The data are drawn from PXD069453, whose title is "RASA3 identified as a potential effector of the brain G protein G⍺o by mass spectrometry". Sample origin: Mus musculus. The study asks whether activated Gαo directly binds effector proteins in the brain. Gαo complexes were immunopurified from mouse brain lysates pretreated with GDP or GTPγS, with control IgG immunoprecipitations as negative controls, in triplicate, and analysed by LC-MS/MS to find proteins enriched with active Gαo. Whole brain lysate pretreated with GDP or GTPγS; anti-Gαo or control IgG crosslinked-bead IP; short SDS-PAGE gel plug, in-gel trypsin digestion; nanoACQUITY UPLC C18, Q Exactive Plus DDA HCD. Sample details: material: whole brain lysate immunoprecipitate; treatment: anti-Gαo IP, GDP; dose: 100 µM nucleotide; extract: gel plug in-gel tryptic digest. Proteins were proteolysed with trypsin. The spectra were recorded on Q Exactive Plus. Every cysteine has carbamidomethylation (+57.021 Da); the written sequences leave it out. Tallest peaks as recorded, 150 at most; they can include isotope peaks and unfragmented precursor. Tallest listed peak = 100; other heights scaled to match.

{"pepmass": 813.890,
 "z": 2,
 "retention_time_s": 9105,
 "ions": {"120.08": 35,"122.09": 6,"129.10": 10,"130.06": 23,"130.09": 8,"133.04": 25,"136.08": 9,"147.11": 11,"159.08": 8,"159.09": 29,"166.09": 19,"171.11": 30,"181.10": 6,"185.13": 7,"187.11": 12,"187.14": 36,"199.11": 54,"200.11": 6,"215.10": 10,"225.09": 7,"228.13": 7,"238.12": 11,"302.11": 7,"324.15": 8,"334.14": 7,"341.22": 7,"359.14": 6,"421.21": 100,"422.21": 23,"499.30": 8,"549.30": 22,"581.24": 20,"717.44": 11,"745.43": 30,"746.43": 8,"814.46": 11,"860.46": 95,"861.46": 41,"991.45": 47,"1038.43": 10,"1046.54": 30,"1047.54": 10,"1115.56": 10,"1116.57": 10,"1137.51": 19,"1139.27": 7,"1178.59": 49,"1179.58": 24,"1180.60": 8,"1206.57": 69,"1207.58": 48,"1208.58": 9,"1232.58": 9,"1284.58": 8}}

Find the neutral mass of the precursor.
1625.765 Da. Working: subtract the proton mass 1.00728 from the m/z, then multiply by 2.

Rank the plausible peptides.
RTIQFVDWCPTGF (0.99)

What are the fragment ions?
166.09 -> y1; 324.15 -> y3; 421.21 -> y4; 581.24 -> y5; 499.30 -> b4; 745.43 -> b6; 860.46 -> b7; 1046.54 -> b8; 1206.57 -> b9; 717.44 -> a6; 171.11 -> internal PT-CO; 181.10 -> internal PT-H2O; 187.11 -> internal VD-CO; 199.11 -> internal PT; 215.10 -> internal VD; 302.11 -> internal DW; 359.14 -> internal CPT; 120.08 -> imm F; 133.04 -> imm C(cam); 159.09 -> imm W; 200.11 -> internal PT iso1; 422.21 -> y4 iso1; 861.46 -> b7 iso1; 1047.54 -> b8 iso1; 1207.58 -> b9 iso1; 1208.58 -> b9 iso2